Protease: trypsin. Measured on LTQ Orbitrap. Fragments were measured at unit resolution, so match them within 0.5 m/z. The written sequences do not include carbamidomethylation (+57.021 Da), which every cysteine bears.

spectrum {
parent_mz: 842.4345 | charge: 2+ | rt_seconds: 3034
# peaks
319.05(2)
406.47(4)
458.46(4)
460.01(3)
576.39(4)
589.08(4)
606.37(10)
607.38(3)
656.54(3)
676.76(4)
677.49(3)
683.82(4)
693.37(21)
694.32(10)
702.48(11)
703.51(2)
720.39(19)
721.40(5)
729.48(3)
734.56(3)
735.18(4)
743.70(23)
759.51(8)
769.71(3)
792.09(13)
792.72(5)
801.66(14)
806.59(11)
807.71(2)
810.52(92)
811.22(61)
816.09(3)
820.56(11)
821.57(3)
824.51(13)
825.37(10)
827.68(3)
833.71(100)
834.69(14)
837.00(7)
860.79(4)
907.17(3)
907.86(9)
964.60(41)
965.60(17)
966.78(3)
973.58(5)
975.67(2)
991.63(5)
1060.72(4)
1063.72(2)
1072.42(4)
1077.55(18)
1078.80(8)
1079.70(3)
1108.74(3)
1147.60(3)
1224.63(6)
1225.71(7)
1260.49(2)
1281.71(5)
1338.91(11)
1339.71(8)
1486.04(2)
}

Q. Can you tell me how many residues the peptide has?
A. Number of residues: 17.

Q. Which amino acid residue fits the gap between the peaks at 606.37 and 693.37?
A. The observed gap, 87.00, agrees with the residue mass of serine (S), 87.03.

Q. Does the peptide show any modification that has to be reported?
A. Yes - oxidation on M3.

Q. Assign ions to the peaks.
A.
- 406.47: y4
- 606.37: y6
- 693.37: y7
- 806.59: y8
- 907.86: y9
- 964.60: y10
- 1077.55: y11
- 1224.63: y12
- 1281.71: y13
- 1338.91: y14
- 743.70: y15 2+
- 792.09: y16 2+
- 720.39: b7
- 991.63: b10
- 1078.80: b11
- 702.48: b7-H2O
- 759.51: b8-H2O
- 973.58: b10-H2O
- 1147.60: b12-H2O
- 833.71: precursor-H2O 2+
- 694.32: y7 iso1
- 703.51: b7-H2O iso1
- 721.40: b7 iso1
- 807.71: y8 iso1
- 965.60: y10 iso1
- 1079.70: b11 iso1

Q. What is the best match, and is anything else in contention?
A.
#1 TPM[Oxidation]GGFLGTLSSLSATK (prob. 99%)

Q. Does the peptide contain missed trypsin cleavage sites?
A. The peptide contains none.

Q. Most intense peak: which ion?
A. At m/z 833.71: precursor-H2O 2+, corresponding to the whole peptide after loss of water.